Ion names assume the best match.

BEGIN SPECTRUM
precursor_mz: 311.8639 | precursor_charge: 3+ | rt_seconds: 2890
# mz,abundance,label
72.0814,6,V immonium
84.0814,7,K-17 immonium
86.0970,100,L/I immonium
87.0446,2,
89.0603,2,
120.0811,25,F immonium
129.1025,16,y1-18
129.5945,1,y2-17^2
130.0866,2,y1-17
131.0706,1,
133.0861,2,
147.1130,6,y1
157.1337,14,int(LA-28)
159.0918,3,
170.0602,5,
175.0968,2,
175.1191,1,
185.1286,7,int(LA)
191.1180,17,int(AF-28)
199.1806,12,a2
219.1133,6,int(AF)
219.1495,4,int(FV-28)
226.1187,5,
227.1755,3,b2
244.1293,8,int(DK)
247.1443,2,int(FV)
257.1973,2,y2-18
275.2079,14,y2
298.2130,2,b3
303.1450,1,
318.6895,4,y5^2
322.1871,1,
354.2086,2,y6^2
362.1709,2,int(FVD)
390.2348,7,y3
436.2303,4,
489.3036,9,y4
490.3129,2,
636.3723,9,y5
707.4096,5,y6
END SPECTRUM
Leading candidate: LLAFVDKK [confident, 99%]
PTMs: none | Molecular formula: C45H76N10O11 | Precursor mass error: +0.4 ppm | Protein match: Ribosomal subunit interface protein (raiA, D8DU26) | Organism: Segatella baroniae | Measured neutral mass: 932.570 Da

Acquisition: The sample was prepared from Segatella baroniae B14. Recorded for this sample: strain: B14; material: cells; medium: M2-B. The digestion used trypsin. The peptide ions were fragmented by HCD; the mass spectrometer was Q Exactive HF.